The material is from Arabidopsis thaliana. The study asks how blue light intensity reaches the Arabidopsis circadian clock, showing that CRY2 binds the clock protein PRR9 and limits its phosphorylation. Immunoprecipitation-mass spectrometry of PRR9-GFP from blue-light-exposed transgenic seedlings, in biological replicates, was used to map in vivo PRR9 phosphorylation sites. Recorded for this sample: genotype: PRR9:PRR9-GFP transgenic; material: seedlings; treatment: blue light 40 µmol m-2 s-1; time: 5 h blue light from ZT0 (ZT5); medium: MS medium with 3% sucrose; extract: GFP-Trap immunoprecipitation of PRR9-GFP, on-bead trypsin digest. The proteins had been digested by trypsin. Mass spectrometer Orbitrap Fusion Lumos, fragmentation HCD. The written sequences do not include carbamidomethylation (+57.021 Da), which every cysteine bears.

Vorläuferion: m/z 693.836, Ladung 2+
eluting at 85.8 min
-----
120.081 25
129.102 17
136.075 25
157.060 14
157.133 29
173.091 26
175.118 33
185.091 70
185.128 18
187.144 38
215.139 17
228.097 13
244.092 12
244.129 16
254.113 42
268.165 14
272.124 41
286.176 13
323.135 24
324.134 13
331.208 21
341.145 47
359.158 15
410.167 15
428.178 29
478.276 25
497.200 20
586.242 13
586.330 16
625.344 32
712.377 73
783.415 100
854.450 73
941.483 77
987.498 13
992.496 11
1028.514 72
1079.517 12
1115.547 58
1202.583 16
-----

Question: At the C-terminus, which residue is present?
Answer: R (arginine).

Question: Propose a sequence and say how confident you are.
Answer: (+42.01)-AASSSSAASFFGVR
Confidence: near certain

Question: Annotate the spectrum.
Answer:
- y7, 783.42
- y9, 941.48
- y6, 712.38
- y8, 854.45
- y10, 1028.51
- b2, 185.09
- y11, 1115.55
- b4-H2O, 341.15
- b3-H2O, 254.11
- b3, 272.12
- y1, 175.12
- y5, 625.34
- b5-H2O, 428.18
- y4, 478.28
- immonium F, 120.08
- y3, 331.21
- y12, 1202.58
- a3, 244.13
- b4, 359.16
- b7-H2O, 586.24